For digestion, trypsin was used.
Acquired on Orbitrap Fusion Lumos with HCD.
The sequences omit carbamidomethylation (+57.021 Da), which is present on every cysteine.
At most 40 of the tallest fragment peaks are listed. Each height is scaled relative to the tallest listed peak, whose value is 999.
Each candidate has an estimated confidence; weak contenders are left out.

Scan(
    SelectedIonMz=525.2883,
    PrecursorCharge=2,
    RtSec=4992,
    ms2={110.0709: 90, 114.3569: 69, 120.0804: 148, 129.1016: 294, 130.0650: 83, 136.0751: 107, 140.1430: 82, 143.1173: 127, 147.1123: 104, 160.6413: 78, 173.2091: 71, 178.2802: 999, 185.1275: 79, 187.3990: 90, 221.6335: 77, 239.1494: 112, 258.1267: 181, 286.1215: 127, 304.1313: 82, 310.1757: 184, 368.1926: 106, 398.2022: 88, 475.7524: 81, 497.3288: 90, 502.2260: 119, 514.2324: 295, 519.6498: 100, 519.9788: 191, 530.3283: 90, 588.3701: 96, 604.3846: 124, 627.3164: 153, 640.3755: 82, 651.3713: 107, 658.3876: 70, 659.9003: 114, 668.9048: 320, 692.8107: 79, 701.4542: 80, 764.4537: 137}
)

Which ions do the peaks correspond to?
y1-H2O = 129.1016, imm Y = 136.0751, y1 = 147.1123, a2 = 258.1267, b2 = 286.1215, y2 = 310.1757, b4 = 514.2324, b5 = 627.3164, y5 = 651.3713, y6 = 764.4537

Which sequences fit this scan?
(+26)-VCLDIIYK [highly likely, 90%]

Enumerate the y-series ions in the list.
y1, y2, y5 and y6.